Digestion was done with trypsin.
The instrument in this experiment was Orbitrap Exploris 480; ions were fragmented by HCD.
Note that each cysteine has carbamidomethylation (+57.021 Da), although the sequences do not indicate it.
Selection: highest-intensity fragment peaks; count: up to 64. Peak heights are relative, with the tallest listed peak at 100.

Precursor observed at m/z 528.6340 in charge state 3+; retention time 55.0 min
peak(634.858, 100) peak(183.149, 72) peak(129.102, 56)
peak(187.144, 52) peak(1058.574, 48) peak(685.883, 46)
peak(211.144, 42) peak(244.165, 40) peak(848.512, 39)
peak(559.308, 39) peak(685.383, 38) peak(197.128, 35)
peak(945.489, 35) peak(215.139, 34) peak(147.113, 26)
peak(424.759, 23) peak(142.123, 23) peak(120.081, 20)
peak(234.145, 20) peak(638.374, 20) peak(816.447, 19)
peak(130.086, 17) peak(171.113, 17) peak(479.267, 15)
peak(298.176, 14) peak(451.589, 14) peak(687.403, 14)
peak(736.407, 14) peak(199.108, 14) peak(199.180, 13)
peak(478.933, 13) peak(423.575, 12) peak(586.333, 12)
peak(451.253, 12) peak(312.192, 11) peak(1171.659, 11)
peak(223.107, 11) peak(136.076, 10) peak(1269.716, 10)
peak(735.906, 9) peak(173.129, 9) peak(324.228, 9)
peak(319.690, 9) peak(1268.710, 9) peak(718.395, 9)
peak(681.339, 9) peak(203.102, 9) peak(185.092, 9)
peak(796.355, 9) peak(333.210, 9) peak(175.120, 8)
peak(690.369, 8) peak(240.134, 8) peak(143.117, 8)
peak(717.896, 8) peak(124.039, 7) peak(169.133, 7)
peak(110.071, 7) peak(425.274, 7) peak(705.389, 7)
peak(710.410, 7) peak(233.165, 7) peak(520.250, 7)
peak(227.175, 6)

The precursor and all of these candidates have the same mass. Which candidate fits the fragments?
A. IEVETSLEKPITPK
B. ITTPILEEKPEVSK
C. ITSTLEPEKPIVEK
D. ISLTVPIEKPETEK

Choose B, ITTPILEEKPEVSK.

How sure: 99%
Peak annotations: {"147.113": "y1+", "234.145": "y2+", "333.210": "y3+", "559.308": "y5+", "687.403": "y6+", "816.447": "y7+", "945.489": "y8+", "1058.574": "y9+", "1171.659": "y10+", "586.333": "y10++", "1268.710": "y11+", "634.858": "y11++", "423.575": "y11+++", "685.383": "y12++", "735.906": "y13++", "215.139": "b2+", "129.102": "y1-H2O+", "130.086": "y1-NH3+", "197.128": "b2-H2O+", "298.176": "b3-H2O+", "187.144": "a2+", "171.113": "int TP-CO", "183.149": "int PI-CO", "185.092": "int TT-H2O", "199.108": "int TP", "199.180": "int IL-CO", "203.102": "int TT", "211.144": "int PI", "227.175": "int IL", "312.192": "int TPI", "324.228": "int PIL", "425.274": "int TPIL", "710.410": "int PILEEK", "685.883": "y12++ isotope", "736.407": "y13++ isotope", "1269.716": "y11+ isotope"}